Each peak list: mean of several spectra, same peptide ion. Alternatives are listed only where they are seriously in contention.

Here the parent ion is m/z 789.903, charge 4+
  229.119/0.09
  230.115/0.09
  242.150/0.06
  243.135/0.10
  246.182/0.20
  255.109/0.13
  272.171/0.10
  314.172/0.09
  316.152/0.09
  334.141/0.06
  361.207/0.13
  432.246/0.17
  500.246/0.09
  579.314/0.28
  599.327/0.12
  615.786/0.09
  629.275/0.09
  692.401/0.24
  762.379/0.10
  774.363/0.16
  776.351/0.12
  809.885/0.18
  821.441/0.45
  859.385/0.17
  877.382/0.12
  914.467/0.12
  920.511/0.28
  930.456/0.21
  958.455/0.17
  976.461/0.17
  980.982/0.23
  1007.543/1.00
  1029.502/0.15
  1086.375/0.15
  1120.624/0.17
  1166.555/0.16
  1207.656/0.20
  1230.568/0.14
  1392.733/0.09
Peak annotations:
* 246.182 = y2
* 361.207 = y3
* 432.246 = y4
* 579.314 = y5
* 692.401 = y6
* 821.441 = y7
* 920.511 = y8
* 1007.543 = y9
* 1120.624 = y10
* 1207.656 = y11
* 1392.733 = y13
* 774.363 = b13-NH3++
* 229.119 = int VE
* 243.135 = int EL
* 314.172 = int LAE
* 316.152 = int SVE
* 334.141 = int FAD
Peptide: GLWEFRLAEGEEFTVGQSISVELFADVK
Estimated probability: 90%
Formula: C145H218N34O45
Monoisotopic mass: 3155.5815 Da
Matched intensity: 56%
Source protein: Large ribosomal subunit protein uL3 (rplC, P60438)
Residues: 78-105
Species: Escherichia coli

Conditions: Derived from Escherichia coli. The experiment used HCD for fragmentation.